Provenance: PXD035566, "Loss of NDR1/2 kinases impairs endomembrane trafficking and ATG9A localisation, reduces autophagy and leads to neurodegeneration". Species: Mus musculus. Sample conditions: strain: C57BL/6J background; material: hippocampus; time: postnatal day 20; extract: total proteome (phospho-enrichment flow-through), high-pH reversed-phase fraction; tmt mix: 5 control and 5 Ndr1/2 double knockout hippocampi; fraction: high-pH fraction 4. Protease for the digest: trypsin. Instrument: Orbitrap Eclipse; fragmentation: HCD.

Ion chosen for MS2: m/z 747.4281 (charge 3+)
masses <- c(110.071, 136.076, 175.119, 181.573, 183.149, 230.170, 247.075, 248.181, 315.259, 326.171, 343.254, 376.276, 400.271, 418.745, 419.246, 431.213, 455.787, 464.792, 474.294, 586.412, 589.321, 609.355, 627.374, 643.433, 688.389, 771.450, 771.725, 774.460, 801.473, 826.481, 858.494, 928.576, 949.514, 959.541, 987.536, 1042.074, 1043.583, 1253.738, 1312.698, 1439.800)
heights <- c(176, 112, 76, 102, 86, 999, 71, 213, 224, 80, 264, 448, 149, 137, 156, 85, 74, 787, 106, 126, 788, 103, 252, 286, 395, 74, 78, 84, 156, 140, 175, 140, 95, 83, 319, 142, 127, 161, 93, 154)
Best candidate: (tmt)-IMN(deam)VIGEPIDERGPIK(tmt)
Estimated confidence: 0.99
Next best: nothing close
Mods: a TMT 6/10/11-plex tag on the N-terminus, deamidation on N3 and a TMT 6/10/11-plex tag on K16; Calculated monoisotopic mass: 2239.2652 Da; Protein's organism: Mus musculus; Order not fixed by the main ion series: P8-D10, P14-I15
Fragment annotation:
230.17	tag ion
247.08	MN(deam) internal
315.26	a1
326.17	PID internal
343.25	b1
376.28	y1
400.27	y5++
455.79	y6-H2O++
464.79	y6++
474.29	b2
586.41	y3
589.32	b3
627.37	y9++
643.43	y4
688.39	b4
801.47	b5
826.48	y13++
858.49	b6
928.58	y6
949.51	y15++
959.54	a7
987.54	b7
1253.74	y9
1312.70	b10
1439.80	y11